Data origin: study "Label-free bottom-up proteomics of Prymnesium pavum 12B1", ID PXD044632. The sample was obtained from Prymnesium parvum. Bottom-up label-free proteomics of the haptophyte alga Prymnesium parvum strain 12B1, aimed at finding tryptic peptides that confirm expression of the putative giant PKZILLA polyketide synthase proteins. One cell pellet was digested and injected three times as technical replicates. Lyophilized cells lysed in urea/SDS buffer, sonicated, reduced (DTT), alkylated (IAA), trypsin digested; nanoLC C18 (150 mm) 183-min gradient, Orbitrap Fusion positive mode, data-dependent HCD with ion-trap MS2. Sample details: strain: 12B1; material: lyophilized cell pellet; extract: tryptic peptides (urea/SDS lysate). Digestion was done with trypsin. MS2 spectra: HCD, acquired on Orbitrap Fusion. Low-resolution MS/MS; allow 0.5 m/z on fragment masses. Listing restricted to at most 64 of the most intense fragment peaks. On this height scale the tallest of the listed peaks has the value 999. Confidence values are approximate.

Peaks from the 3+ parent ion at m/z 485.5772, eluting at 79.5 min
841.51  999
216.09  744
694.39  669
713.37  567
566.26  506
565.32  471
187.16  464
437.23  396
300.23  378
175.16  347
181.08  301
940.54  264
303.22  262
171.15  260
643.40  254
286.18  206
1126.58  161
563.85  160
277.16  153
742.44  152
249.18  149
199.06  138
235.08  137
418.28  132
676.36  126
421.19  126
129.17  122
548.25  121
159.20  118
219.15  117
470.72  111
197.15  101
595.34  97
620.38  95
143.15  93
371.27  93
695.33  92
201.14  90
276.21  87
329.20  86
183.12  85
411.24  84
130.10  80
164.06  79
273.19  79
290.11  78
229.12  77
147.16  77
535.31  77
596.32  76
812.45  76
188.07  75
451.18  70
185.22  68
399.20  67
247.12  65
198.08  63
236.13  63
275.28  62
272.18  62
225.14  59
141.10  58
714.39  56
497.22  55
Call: KSQLGEVFEFDR
Confidence in the match: confident
Mods: none | Calculated monoisotopic mass: 1453.7201 Da | Error: -7.1 ppm | Explained intensity: 34% | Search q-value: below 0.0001 | Organism: Prymnesium parvum | Measured neutral mass: 1453.710 Da | Residues whose order the peaks leave open: K1-S2, Q3-L4, G5-E6
Peak identities: 216.09 is b(2); 713.37 is y(5); 566.26 is y(4); 437.23 is y(3); 175.16 is y(1); 643.40 is b(6); 742.44 is b(7); 199.06 is b(2)-NH3; 548.25 is y(4)-H2O; 219.15 is y(3)²⁺; 620.38 is y(10)²⁺; 273.19 is y(2)-NH3; 290.11 is y(2); 229.12 is b(4)²⁺; 812.45 is y(6); 272.18 is y(2)-H2O; 714.39 is y(5) iso1; 497.22 is b(5)-NH3